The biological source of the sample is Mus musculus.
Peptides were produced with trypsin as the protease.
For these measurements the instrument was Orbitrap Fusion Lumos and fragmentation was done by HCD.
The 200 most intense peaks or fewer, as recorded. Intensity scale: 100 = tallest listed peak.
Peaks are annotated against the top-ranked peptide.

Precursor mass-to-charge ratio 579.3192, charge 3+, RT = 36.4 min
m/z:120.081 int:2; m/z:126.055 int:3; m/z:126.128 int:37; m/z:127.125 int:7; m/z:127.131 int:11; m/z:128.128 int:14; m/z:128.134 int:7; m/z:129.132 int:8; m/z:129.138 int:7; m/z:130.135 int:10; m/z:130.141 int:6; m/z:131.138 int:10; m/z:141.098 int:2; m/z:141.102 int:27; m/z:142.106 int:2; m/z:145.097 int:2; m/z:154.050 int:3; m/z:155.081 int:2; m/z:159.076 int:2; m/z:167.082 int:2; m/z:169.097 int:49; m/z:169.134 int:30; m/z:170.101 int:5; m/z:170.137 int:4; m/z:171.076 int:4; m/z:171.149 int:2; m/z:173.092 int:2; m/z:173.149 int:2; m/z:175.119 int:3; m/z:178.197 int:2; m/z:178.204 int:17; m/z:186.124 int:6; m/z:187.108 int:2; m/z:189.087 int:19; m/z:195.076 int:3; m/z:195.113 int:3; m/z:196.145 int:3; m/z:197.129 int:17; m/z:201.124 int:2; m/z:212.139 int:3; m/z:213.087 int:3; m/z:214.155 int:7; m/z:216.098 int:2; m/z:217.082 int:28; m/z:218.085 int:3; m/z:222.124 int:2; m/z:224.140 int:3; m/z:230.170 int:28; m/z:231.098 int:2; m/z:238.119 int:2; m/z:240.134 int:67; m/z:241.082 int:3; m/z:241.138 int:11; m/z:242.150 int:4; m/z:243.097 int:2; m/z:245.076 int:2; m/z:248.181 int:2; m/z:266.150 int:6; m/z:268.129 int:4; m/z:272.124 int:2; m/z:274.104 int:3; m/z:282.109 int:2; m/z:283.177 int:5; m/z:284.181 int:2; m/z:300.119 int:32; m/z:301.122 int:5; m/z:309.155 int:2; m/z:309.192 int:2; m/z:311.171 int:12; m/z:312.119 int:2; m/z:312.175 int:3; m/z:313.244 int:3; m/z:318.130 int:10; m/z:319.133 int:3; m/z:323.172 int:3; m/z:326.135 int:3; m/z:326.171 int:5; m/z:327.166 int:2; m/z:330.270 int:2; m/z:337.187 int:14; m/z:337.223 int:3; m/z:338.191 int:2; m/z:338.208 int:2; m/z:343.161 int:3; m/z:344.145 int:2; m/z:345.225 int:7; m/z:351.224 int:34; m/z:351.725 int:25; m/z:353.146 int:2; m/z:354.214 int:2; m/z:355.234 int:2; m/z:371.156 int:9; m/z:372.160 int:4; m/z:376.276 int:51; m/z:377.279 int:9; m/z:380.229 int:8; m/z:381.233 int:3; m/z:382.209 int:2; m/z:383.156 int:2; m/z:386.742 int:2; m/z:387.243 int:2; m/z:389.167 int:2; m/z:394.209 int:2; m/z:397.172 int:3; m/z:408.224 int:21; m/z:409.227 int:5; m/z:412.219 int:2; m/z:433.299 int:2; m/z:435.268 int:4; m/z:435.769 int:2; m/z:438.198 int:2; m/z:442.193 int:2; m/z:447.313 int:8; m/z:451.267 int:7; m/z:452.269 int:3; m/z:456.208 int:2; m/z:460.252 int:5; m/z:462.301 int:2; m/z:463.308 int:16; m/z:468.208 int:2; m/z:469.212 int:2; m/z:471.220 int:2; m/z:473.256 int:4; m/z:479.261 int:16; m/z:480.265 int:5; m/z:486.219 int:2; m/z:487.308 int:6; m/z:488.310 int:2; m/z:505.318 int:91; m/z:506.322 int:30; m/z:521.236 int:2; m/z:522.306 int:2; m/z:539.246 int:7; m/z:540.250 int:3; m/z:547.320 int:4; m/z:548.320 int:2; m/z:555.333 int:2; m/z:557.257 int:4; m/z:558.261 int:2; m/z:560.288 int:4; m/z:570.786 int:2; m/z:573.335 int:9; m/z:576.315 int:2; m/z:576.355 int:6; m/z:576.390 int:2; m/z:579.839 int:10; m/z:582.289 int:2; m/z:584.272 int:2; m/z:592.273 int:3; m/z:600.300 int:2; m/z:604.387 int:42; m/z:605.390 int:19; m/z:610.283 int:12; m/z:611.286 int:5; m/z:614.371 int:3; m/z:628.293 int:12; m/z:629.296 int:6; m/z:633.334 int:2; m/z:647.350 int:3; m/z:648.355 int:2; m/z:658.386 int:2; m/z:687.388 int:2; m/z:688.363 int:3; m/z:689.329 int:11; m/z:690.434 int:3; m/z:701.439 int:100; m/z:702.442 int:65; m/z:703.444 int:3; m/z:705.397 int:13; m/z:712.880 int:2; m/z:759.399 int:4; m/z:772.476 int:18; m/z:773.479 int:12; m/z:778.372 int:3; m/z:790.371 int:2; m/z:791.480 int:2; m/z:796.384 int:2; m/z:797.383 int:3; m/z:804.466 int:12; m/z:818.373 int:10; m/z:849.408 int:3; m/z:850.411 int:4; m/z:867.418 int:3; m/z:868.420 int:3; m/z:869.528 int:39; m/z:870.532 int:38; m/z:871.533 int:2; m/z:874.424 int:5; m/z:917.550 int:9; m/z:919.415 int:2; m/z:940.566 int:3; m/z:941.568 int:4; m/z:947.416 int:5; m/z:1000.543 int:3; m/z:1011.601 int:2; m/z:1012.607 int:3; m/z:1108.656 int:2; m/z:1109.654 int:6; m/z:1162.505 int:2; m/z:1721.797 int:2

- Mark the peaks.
  y1 +K[TMT6plex] 376.28 | y2 +E 505.32 | y3 +V 604.39 | y4 +P 701.44 | y4++ 351.22 | y5 +A 772.48 | y5++ 386.74 | y6 +P 869.53 | y6++ 435.27 | y7 +A 940.57 | y8 +A 1011.60 | y9 +P 1108.66 | b2 +SE 217.08 | b3 +T 318.13 | b4 +A 389.17 | b5 +P 486.22 | b6 +A 557.26 | b7 +A 628.29 | b9 +PA 796.38 | b10 +A 867.42 | y2-H2O 487.31 | b3-H2O 300.12 | b4-H2O 371.16 | b5-H2O 468.21 | b6-H2O 539.25 | b7-H2O 610.28 | b9-H2O 778.37 | b10-H2O 849.41 | a2 189.09 | a7 600.30 | int(AP-CO) 141.10 | int(TA-CO) 145.10 | int(TA-H2O) 155.08 | int(AP) 169.10 | int(PV-CO) 169.13 | int(TA) 173.09 | int(PV) 197.13 | int(ET-H2O) 213.09 | int(ET) 231.10 | int(APA) 240.13 | int(PAP) 266.15 | int(APAA) 311.17 | int(PVE) 326.17 | int(PAAP) 337.19 | int(PAAPA) 408.22 | int(PAAPAA) 479.26 | tag ion 230.17 | tag reporter 126.13 | tag reporter 127.13 | tag reporter 127.13 | tag reporter 128.13 | tag reporter 128.13 | tag reporter 129.13 | tag reporter 129.14 | tag reporter 130.14 | tag reporter 130.14 | tag reporter 131.14 | int(AP-CO) 13C 142.11 | int(AP) 13C 170.10 | int(PV-CO) 13C 170.14 | b2 13C 218.09 | int(APA) 13C 241.14 | b3-H2O 13C 301.12 | int(APAA) 13C 312.18 | b3 13C 319.13 | int(PAAP) 13C 338.19 | y4++ 13C 351.73 | b4-H2O 13C 372.16 | y1 13C 377.28 | int(PAAPA) 13C 409.23 | y6++ 13C 435.77 | int(PAAPAA) 13C 480.27 | y2-H2O 13C 488.31 | y2 13C 506.32 | b6-H2O 13C 540.25 | b6 13C 558.26 | y3 13C 605.39 | b7-H2O 13C 611.29 | b7 13C 629.30 | y4 13C 702.44 | y4 13C2 703.44 | y5 13C 773.48 | b10 13C 868.42 | y6 13C 870.53 | y6 13C2 871.53

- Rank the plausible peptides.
  - SETAPAAPAAPAPVEK[TMT6plex]: 99%

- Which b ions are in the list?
  b2, b3, b4, b5, b6, b7, b9 and b10.